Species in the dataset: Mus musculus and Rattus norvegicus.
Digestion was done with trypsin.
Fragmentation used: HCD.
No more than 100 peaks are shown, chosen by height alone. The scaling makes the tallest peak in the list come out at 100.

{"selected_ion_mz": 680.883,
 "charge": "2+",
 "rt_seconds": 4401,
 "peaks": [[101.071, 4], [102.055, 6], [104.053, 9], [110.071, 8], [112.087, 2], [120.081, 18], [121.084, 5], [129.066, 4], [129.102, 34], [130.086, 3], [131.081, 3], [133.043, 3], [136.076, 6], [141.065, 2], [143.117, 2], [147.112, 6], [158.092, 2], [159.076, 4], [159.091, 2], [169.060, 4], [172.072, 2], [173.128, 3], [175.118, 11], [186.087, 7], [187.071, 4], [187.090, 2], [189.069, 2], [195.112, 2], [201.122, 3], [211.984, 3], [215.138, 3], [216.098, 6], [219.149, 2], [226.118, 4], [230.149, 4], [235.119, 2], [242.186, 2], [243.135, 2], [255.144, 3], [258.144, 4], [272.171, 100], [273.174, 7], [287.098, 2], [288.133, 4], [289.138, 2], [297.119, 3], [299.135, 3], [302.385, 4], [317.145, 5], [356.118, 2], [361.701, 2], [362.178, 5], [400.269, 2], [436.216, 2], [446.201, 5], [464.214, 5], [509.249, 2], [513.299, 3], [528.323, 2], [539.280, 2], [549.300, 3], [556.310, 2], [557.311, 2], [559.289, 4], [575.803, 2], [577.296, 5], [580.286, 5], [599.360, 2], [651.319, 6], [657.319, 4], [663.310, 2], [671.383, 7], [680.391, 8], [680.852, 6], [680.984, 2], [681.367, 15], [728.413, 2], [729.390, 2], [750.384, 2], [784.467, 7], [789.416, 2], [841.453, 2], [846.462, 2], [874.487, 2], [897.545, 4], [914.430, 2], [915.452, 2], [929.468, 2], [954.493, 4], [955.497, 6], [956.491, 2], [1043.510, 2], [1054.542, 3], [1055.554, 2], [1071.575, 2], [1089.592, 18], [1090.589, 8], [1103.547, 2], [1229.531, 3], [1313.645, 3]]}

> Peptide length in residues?
It contains 12 residues.

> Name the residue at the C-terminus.
Arginine (R)

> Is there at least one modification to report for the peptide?
No, nothing to report.

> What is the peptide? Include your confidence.
TNTFIIGVKDPR
Estimated confidence: 0.99

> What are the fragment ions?
y1 (175.118); y2 (272.171); y6 (671.383); y7 (784.467); y8 (897.545); b2 (216.098); b3 (317.145); b4 (464.214); b5 (577.296); b8 (846.462); b10 (1089.592); y1-NH3 (158.092); y2-NH3 (255.144); b3-H2O (299.135); b4-H2O (446.201); b5-H2O (559.289); b7-H2O (729.390); b10-H2O (1071.575); a4 (436.216); a5 (549.300); Imm-R-NH3 (112.087); Imm-F (120.081); Imm-F M+1 (121.084); y2 M+1 (273.174); b10 M+1 (1090.589)

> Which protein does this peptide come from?
Glutathione hydrolase 7 (Ggt7, Q99JP7, Mus musculus), residues 641 to 652.

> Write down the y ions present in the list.
y1, y2, y6, y7 and y8.